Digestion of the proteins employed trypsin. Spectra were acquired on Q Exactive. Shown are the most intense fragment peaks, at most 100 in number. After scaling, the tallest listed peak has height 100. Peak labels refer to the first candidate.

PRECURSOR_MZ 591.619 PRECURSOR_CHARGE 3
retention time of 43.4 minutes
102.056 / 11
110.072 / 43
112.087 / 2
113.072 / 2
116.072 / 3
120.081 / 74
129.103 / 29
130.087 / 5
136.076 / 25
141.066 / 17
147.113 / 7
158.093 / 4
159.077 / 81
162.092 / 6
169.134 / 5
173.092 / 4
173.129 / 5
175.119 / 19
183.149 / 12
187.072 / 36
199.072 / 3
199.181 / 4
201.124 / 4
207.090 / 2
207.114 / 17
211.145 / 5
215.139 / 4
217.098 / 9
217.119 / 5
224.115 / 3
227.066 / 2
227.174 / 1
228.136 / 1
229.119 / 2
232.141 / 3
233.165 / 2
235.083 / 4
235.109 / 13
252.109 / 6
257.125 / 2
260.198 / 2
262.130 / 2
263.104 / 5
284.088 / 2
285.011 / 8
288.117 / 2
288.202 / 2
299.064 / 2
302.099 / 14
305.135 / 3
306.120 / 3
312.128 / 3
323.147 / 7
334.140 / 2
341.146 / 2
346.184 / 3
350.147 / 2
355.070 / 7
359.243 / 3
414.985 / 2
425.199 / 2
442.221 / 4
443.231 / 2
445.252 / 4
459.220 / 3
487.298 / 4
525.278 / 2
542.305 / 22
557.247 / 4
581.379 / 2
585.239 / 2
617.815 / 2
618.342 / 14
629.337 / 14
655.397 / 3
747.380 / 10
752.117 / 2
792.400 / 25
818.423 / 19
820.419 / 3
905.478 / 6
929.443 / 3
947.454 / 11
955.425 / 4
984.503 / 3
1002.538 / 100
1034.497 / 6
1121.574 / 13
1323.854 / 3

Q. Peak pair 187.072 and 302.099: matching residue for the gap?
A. Gap of 115.027 observed, consistent with residue mass 115.027 for aspartate (D).

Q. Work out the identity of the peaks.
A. y1 (175.12); y2 (232.14); y3 (346.18); y4 (445.25); y5 (542.31); y6 (629.34); y7 (792.40); y8 (905.48); y9 (1002.54); b2 (187.07); b3 (302.10); y1-NH3 (158.09); y5-NH3 (525.28); b3-H2O (284.09); a2 (159.08); internal PI-CO (183.15); internal PI (211.15); internal NH-CO (224.12); internal NH (252.11); internal DF (263.10); internal ANH (323.15); internal ADF (334.14); H immonium (110.07); R-NH3 immonium (112.09); F immonium (120.08); Y immonium (136.08)

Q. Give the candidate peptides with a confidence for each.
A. DADFANHPIYSPVNGR
Conf.: very high, 99%
Other possibilities: n/a
Likely co-fragmented peptide: FSEAEMQALR [z=2] - b2 (235.11); y2 (288.20); y3 (359.24); y4 (487.30); y5 (618.34); y6 (747.38); y7 (818.42); y9 (1034.50)